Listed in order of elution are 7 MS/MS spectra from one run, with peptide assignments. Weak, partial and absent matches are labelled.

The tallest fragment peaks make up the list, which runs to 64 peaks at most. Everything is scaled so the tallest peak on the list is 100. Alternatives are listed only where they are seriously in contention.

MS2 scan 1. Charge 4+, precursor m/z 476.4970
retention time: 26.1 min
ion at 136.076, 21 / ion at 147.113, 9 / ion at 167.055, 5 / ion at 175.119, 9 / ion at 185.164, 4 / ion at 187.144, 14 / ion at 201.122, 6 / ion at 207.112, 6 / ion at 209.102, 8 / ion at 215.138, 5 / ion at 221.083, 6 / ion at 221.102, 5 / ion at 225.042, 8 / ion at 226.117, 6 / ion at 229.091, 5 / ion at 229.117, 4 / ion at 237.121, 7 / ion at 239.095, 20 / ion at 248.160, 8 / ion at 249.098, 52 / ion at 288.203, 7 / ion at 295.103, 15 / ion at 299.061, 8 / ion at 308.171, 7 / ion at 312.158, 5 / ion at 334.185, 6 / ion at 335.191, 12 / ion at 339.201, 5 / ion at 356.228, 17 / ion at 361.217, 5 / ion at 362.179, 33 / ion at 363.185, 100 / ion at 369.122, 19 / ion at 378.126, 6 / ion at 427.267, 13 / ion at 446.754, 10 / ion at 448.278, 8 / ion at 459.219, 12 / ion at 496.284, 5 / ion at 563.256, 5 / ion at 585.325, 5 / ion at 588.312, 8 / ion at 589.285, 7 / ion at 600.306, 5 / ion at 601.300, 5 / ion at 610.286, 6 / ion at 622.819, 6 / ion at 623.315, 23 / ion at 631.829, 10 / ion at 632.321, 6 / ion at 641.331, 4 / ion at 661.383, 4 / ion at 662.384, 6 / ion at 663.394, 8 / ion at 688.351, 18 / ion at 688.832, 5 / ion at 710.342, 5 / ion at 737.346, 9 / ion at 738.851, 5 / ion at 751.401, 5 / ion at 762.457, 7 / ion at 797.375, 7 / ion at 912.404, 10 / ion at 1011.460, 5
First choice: KNIATGVAHVN[+0.9840]SSFNNTK
Match probability: 0.99
Next best: none
Share of listed intensity explained: 27%
Backbone bonds with an ion: 12 of 17
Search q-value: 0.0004
Protein's organism: Paracoccus denitrificans
Matched peaks:
623.315: y(5)
356.228: b(3)
427.267: b(4)
459.219: y(13)³⁺
912.404: y(8)
631.829: b(13)-H2O²⁺
446.754: b(9)²⁺
147.113: y(1)
588.312: b(12)-H2O²⁺
248.160: y(2)
797.375: y(7)
308.171: internal-VAH
226.117: b(2)-NH3
632.321: b(13)-NH3²⁺
610.286: y(11)²⁺
738.851: y(14)²⁺
312.158: y(5)²⁺
496.284: b(10)²⁺
585.325: b(6)
710.342: y(6)
1011.460: y(9)
339.201: b(3)-NH3

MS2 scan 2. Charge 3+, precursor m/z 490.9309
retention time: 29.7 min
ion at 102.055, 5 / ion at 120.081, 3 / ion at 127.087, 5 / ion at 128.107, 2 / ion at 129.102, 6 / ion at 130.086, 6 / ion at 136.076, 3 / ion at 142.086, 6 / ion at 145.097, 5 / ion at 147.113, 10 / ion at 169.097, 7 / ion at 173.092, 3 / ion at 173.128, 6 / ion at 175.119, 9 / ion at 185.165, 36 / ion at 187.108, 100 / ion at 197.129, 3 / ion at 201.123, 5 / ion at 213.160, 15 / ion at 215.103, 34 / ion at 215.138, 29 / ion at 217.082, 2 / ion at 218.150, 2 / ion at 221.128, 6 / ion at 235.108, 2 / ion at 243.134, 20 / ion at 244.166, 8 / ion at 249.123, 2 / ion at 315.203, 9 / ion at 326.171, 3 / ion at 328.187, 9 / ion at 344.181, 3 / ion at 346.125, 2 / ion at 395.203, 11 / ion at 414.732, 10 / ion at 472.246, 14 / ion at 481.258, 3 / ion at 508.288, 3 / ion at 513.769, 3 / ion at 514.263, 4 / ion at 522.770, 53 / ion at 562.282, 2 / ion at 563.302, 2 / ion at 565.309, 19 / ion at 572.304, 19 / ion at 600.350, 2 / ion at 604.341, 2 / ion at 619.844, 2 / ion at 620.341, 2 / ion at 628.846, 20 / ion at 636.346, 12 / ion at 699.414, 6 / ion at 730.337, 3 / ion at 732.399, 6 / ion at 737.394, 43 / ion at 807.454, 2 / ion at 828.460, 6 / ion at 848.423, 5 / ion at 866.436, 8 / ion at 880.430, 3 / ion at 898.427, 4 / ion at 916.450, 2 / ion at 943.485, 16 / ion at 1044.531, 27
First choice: DVLVTN[+0.9840]EVREPAK
Match probability: 0.99
Next best: none
Share of listed intensity explained: 64%
Backbone bonds with an ion: 10 of 12
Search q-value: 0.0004
Protein's organism: Paracoccus denitrificans
Matched peaks:
187.108: a(2)
522.770: y(9)²⁺
185.165: internal-VL-CO
215.103: b(2)
1044.531: y(9)
628.846: y(11)²⁺
572.304: y(10)²⁺
943.485: y(8)
213.160: internal-VL
472.246: y(8)²⁺
147.113: y(1)
414.732: y(7)²⁺
328.187: b(3)
315.203: y(3)
169.097: internal-PA
130.086: y(1)-NH3
699.414: y(6)
129.102: y(1)-H2O
828.460: y(7)
201.123: y(2)-NH3
102.055: immonium E
514.263: internal-EVRE
513.769: y(9)-H2O²⁺
600.350: y(5)
217.082: internal-TN[+0.9840]
620.341: y(11)-H2O²⁺ 13C
563.302: y(10)-H2O²⁺
619.844: y(11)-H2O²⁺
218.150: y(2)
346.125: internal-TN[+0.9840]E

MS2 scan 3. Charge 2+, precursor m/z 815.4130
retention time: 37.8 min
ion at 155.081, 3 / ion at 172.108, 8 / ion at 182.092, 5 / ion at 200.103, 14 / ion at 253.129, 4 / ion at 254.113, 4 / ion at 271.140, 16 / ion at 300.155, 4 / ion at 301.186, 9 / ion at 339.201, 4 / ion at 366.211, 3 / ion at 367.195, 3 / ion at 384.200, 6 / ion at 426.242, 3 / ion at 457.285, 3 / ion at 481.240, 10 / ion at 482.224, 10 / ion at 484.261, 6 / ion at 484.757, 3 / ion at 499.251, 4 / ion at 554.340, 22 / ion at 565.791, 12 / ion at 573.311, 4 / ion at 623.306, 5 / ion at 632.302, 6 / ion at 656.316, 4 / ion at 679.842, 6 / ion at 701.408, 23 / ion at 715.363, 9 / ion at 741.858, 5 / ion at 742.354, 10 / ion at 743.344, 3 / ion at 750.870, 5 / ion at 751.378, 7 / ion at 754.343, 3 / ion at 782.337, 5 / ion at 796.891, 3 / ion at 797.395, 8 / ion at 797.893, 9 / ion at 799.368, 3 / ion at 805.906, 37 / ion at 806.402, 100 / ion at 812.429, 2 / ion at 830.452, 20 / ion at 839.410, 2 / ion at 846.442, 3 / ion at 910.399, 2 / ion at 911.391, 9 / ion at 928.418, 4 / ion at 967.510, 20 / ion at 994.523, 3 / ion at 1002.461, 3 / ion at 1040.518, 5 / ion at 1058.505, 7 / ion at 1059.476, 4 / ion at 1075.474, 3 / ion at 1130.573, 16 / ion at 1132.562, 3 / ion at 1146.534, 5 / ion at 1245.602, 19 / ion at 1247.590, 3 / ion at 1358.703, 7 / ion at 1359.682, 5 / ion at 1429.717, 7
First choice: QAALDYHEFPRPGK as its M+1 isotope
Match probability: 0.99
Next best: none
Share of listed intensity explained: 79%
Backbone bonds with an ion: 11 of 13
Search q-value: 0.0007
Protein's organism: Paracoccus denitrificans
Matched peaks:
806.402: parent-NH3²⁺
805.906: parent-H2O²⁺
701.408: y(6)
554.340: y(5)
967.510: y(8)
830.452: y(7)
1245.602: y(10)
1130.573: y(9)
271.140: b(3)
200.103: b(2)
565.791: y(9)²⁺
742.354: b(13)²⁺ 13C
482.224: b(5)-NH3
481.240: b(5)-H2O
715.363: y(12)²⁺
911.391: b(8)-NH3
301.186: y(3)
172.108: a(2)
1429.717: y(12)
679.842: y(11)²⁺
484.261: y(8)²⁺
741.858: b(13)²⁺
782.337: b(7)-NH3
623.306: y(10)²⁺
182.092: b(2)-H2O
254.113: b(3)-NH3
499.251: b(5)
253.129: b(3)-H2O
300.155: internal-ALD
928.418: b(8)
656.316: b(11)-NH3²⁺
155.081: internal-PG
1075.474: b(9)
367.195: b(4)-NH3
457.285: y(4)
799.368: b(7)
366.211: b(4)-H2O
910.399: b(8)-H2O

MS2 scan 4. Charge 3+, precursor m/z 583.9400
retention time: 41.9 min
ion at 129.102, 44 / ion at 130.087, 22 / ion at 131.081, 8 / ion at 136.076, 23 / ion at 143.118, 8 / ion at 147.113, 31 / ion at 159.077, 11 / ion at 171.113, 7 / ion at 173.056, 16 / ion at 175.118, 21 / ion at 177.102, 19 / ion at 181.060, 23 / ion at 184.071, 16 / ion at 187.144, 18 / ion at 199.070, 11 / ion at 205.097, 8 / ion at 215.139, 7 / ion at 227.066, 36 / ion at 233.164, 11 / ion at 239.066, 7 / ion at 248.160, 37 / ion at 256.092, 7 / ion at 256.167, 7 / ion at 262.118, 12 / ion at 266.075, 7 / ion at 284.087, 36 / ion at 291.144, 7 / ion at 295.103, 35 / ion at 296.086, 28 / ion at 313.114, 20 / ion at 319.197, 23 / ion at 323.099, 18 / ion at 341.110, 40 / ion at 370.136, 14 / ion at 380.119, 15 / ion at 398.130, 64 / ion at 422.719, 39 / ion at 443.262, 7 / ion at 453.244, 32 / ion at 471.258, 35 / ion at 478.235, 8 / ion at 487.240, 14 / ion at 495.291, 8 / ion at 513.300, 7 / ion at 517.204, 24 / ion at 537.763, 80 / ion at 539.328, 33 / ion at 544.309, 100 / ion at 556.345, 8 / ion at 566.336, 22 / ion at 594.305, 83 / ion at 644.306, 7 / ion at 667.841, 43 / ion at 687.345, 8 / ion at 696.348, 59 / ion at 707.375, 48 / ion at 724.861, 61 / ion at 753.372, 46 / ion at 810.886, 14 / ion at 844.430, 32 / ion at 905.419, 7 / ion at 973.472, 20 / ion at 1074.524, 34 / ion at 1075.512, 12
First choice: EN[+0.9840]GGGFLTEHYPQATK
Match probability: 0.90
Next best: none
Share of listed intensity explained: 70%
Backbone bonds with an ion: 14 of 15
Protein's organism: Paracoccus denitrificans
Matched peaks:
544.309: y(5)
594.305: y(10)²⁺
537.763: y(9)²⁺
398.130: b(5)-H2O
724.861: y(13)²⁺
696.348: y(12)²⁺
707.375: y(6)
753.372: y(14)²⁺
129.102: y(1)-H2O
667.841: y(11)²⁺
341.110: b(4)-H2O
422.719: y(7)²⁺
248.160: y(2)
284.087: b(3)-H2O
227.066: b(2)-H2O
1074.524: y(9)
844.430: y(7)
147.113: y(1)
319.197: y(3)
136.076: immonium Y
130.087: y(1)-NH3
973.472: y(8)
177.102: internal-GF-CO
187.144: internal-LT-CO
173.056: internal-N[+0.9840]G
487.240: y(8)²⁺
810.886: y(15)²⁺
262.118: internal-GGF
205.097: internal-GF
687.345: y(12)-H2O²⁺
478.235: y(8)-H2O²⁺
215.139: internal-LT

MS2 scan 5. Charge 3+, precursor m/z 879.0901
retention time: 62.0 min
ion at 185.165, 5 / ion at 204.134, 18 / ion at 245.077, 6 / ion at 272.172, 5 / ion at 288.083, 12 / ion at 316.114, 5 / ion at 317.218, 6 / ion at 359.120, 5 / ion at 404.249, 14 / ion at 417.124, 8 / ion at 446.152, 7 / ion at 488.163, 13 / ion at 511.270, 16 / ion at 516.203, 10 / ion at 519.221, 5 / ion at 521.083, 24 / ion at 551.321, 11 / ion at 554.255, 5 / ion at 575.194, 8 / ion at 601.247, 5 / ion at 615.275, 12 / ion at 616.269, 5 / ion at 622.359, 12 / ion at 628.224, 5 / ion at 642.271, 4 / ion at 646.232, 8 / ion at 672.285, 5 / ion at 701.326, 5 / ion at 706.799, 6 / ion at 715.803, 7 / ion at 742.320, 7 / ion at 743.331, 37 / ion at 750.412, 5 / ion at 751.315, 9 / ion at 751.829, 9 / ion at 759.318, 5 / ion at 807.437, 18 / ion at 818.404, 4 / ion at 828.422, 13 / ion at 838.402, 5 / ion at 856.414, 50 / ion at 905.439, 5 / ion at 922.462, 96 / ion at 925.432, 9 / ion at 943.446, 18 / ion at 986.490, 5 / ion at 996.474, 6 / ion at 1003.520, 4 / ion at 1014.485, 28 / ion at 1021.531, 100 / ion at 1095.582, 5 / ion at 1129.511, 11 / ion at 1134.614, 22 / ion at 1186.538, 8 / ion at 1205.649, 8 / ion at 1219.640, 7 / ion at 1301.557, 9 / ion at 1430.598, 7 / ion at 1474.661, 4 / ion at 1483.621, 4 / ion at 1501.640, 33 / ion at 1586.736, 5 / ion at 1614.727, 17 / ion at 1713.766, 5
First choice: ERDDVQISAN[+0.9840]GDEAIVNGQAFSIGK as its M+1 isotope
Match probability: 0.65
Next best: ERDDVQISANGDEAIVN[+0.9840]GQAFSIGK as its M+1 isotope, 0.25
Protein's organism: Paracoccus denitrificans
Matched peaks (top candidate):
856.414: b(7)
743.331: b(6)
1501.640: b(14)
1014.485: b(9)
204.134: y(2)
807.437: y(8)
943.446: b(8)
1614.727: b(15)
404.249: y(4)
828.422: a(7)
615.275: b(5)
622.359: y(6)
288.083: internal-N[+0.9840]GD
1129.511: b(10)
551.321: y(5)
516.203: b(4)
751.315: b(14)²⁺
925.432: b(8)-H2O
1301.557: b(12)
1186.538: b(11)
417.124: internal-N[+0.9840]GDE
742.320: b(14)-H2O²⁺
715.803: b(13)²⁺
1430.598: b(13)
317.218: y(3)
245.077: internal-DE
996.474: b(9)-H2O
706.799: b(13)-H2O²⁺
838.402: b(7)-H2O
316.114: internal-DEA
359.120: internal-AN[+0.9840]GD
986.490: a(9)
1586.736: a(15)
750.412: y(7)
1483.621: b(14)-H2O
1003.520: y(10)-NH3
642.271: b(12)-H2O²⁺

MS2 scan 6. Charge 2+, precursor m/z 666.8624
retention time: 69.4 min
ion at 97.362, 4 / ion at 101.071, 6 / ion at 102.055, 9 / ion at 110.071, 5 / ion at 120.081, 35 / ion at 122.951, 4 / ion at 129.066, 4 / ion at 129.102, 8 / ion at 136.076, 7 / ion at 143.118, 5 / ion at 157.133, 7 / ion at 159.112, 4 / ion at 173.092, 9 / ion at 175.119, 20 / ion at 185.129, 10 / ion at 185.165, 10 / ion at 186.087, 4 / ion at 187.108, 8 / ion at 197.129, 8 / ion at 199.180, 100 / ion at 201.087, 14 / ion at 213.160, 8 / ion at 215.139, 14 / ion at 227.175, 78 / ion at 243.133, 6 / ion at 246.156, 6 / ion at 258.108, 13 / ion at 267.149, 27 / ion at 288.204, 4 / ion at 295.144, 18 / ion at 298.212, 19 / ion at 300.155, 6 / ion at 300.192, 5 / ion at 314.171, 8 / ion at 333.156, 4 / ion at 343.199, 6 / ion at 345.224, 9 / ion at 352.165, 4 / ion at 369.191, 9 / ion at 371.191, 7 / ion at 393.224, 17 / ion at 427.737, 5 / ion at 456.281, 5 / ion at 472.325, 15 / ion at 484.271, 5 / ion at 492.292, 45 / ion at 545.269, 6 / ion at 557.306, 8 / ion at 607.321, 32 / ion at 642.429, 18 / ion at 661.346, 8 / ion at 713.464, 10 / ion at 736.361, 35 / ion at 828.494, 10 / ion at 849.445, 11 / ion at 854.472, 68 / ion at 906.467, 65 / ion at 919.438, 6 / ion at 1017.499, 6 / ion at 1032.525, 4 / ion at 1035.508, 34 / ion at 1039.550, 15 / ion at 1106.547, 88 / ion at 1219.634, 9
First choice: ILAEGLEN[+0.9840]VFAR
Match probability: 0.99
Next best: none
Share of listed intensity explained: 68%
Backbone bonds with an ion: 11 of 11
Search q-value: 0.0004
Protein's organism: Paracoccus denitrificans
Matched peaks:
199.180: a(2)
1106.547: y(10)
227.175: b(2)
906.467: y(8)
492.292: y(4)
736.361: y(6)
120.081: immonium F
1035.508: y(9)
607.321: y(5)
175.119: y(1)
298.212: b(3)
393.224: y(3)
201.087: internal-AE
215.139: internal-LE-CO
258.108: internal-AEG
849.445: y(7)
185.129: internal-LA
173.092: internal-AE-CO
102.055: immonium E
1219.634: y(11)
314.171: internal-LAE
371.191: internal-LAEG
157.133: internal-LA-CO
243.133: internal-LE
300.155: internal-EGL
545.269: y(10)-NH3²⁺
246.156: y(2)
1017.499: y(9)-H2O
456.281: a(5)
484.271: b(5)

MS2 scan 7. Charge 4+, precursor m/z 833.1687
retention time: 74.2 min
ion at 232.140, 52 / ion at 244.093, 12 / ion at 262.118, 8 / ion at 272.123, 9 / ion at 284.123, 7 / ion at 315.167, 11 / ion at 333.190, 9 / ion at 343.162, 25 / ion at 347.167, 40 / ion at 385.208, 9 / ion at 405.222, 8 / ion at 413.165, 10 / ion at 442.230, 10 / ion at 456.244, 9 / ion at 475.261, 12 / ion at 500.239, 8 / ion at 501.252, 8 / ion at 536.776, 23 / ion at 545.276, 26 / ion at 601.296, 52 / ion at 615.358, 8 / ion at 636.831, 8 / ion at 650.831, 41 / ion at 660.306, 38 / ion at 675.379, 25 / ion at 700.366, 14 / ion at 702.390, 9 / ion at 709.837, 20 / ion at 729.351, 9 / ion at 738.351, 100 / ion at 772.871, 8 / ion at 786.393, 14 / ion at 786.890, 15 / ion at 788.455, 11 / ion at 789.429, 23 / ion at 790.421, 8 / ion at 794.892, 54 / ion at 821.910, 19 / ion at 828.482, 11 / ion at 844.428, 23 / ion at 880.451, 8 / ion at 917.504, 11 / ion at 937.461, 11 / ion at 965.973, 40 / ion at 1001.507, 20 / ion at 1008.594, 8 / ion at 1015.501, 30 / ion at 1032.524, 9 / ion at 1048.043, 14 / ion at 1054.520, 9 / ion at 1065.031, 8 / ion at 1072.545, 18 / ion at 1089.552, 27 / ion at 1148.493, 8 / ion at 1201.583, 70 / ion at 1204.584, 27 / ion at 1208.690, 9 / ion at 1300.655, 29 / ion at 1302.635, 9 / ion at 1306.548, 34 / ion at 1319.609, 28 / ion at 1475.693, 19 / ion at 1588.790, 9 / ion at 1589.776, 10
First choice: FTRPISSPDAEVVGDAVLGVDNGDEISLKN[+0.9840]GR as its M+1 isotope
Match probability: 0.90
Next best: none
Share of listed intensity explained: 55%
Backbone bonds with an ion: 19 of 31
Protein's organism: Paracoccus denitrificans
Matched peaks:
1201.583: b(11)
232.140: y(2)
601.296: b(11)²⁺
650.831: b(12)²⁺
347.167: y(3)
1015.501: y(9)-NH3
1300.655: b(12)
1089.552: y(10)
545.276: y(10)²⁺
343.162: internal-VGDA
675.379: y(6)
536.776: b(10)²⁺
789.429: b(7)
1001.507: b(9)
821.910: b(16)²⁺
1072.545: b(10)
786.890: b(15)²⁺ 13C
700.366: b(13)²⁺
786.393: b(15)²⁺
244.093: internal-GDA
475.261: y(4)
917.504: y(8)
788.455: y(7)
413.165: internal-PDAE
385.208: internal-PISS
272.123: internal-SSP
729.351: y(14)-NH3²⁺
1054.520: b(10)-H2O
702.390: b(6)
1032.524: y(9)
615.358: b(5)
405.222: b(3)
501.252: b(9)²⁺
284.123: internal-PDA

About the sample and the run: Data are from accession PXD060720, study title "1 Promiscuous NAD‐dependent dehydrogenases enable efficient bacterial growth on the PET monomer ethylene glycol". Species: Paracoccus denitrificans SD1. Sample details: material: cells. Digestion was done with trypsin. Spectra were acquired by HCD fragmentation; the instrument was Orbitrap Exploris 480.